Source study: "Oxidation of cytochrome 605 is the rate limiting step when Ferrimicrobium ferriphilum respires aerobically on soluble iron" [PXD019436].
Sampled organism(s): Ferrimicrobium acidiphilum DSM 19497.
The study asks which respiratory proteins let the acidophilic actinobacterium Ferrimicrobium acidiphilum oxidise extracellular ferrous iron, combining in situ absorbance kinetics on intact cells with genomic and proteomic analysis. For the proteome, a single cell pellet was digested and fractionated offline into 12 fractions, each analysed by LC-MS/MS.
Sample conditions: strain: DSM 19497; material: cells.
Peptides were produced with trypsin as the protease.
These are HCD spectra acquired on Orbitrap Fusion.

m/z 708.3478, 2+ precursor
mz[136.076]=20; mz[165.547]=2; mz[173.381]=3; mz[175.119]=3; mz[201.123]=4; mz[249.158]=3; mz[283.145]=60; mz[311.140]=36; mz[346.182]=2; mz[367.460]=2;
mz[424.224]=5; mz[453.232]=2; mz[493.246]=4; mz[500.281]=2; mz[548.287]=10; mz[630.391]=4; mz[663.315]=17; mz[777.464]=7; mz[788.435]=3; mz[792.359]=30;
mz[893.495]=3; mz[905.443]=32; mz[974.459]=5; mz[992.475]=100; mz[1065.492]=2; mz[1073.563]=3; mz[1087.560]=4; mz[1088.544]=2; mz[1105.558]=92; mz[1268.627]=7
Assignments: 175.12 -> y1, 548.29 -> y4, 663.32 -> y5, 792.36 -> y6, 905.44 -> y7, 992.48 -> y8, 1105.56 -> y9, 1268.63 -> y10, 311.14 -> b2, 424.22 -> b3, 974.46 -> y8-H2O, 493.25 -> b4-H2O, 283.15 -> a2, 201.12 -> internal-LS, 136.08 -> immonium Y
Candidates, best first:
- FYLSLEDELMR | 99%
Error: +0.6 ppm; Share of listed intensity explained: 90%; From protein: Protein translocase subunit SecA (secA, A0A0D8FVV7); Location: 580-590; Neutral mass: 1414.681 Da